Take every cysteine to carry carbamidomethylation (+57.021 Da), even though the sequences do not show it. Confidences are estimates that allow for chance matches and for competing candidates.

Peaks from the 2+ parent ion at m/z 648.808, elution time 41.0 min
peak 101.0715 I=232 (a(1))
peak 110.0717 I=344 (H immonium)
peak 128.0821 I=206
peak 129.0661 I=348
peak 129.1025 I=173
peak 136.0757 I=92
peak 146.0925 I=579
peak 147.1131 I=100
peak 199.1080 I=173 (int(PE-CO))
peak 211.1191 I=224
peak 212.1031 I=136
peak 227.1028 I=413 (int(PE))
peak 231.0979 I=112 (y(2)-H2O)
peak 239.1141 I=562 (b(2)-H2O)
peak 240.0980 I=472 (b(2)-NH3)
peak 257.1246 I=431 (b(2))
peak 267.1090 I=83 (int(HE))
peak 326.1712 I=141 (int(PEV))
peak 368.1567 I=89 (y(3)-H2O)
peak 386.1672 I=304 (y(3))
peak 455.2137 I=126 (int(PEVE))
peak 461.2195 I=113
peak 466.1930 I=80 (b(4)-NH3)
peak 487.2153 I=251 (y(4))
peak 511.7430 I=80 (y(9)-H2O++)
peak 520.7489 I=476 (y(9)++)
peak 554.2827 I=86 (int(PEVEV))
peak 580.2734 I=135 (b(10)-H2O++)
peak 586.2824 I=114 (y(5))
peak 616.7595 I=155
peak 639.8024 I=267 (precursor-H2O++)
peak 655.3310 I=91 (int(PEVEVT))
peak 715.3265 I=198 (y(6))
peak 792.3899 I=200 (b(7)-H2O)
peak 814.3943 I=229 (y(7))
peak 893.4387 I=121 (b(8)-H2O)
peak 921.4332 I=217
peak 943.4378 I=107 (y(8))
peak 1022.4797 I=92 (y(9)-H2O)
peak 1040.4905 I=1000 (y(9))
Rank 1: QQPEVEVTHET
Probability: 99%
Could also be: none in contention
PTMs: none
Formula: C54H85N15O22
Calculated mass: 1295.5994 Da
Intensity explained: 75%
Protein match: Periplakin (PPL, O60437)
Location: 869-879
Neutral mass: 1295.601 Da
Residues the ladder does not order: H9-T11

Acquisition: The sample material stems from Homo sapiens. Conditions of this sample: material: saliva; clinical group: healthy; fraction: 3. The peptide ions were fragmented by HCD.